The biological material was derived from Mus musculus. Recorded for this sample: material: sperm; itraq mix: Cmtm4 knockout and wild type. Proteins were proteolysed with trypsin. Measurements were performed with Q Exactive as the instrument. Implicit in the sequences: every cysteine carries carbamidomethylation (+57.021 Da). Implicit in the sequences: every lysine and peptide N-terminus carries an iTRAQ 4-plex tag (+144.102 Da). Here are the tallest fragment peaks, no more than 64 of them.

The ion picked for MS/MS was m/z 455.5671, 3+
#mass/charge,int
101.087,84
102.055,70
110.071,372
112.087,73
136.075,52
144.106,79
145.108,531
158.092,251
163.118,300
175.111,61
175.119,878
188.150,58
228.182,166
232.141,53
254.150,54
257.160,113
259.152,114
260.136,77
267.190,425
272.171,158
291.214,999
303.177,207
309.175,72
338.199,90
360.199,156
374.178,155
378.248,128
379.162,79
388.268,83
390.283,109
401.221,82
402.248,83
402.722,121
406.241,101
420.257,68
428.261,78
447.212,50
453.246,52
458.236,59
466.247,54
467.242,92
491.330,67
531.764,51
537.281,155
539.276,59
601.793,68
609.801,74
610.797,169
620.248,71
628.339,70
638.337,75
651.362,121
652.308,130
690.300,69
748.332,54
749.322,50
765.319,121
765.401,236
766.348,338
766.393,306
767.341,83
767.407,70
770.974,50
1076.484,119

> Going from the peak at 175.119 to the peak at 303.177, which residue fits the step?
The interval measures 128.058 and matches glutamine (Q), residue mass 128.059.

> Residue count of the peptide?
The peptide is 8 residues long.

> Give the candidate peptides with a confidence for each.
EKEEEEQR
Confidence in the match: 0.95
Runners-up: nothing close

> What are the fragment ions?
102.055 [imm(E)]; 112.087 [imm(R-NH3)]; 145.108 [whole tag]; 158.092 [y1-NH3]; 175.119 [y1]; 303.177 [y2]; 338.199 [b3^2+]; 402.722 [b4^2+]; 458.236 [b5-H2O^2+]; 467.242 [b5^2+]; 531.764 [b6^2+]; 690.300 [y5]